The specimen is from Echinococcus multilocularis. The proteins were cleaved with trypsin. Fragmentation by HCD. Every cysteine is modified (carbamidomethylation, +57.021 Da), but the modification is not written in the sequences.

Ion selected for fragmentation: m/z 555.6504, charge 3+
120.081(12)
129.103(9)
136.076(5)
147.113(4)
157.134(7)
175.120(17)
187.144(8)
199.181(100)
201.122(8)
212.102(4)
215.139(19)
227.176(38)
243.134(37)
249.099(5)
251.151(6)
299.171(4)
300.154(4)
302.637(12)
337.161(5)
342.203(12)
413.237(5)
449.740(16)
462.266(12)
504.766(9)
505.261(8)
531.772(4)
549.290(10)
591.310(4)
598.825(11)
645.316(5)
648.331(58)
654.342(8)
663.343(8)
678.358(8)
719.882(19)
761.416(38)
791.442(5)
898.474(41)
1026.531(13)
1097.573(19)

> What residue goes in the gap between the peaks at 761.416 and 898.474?
Gap of 137.058 observed, consistent with residue mass 137.059 for histidine (H).

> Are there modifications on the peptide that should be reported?
No modifications to list.

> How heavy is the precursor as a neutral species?
In daltons, 1663.929, from (m/z − 1.00728) × 3.

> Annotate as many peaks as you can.
175.120 (y1+ +R), 462.266 (y4+ +STV), 591.310 (y5+ +E), 648.331 (y6+ +G), 761.416 (y7+ +L), 898.474 (y8+ +H), 449.740 (y8++), 1026.531 (y9+ +Q), 1097.573 (y10+ +A), 549.290 (y10++), 598.825 (y11++ +V), 663.343 (y12++ +E), 719.882 (y13++ +L), 227.176 (b2+ +LI), 504.766 (y9-H2O++), 505.261 (y9-NH3++), 654.342 (y12-H2O++), 199.181 (a2+), 201.122 (int TV), 215.139 (int LE-CO), 243.134 (int LE), 251.151 (int HL), 299.171 (int VAQ), 300.154 (int EVA), 337.161 (int AQH), 342.203 (int LEV), 413.237 (int LEVA)

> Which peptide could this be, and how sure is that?
LILEVAQHLGESTVR
Certainty: high, 99%

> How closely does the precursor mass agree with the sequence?
m/z calculated: 555.6492. Resulting error: +2.2 ppm.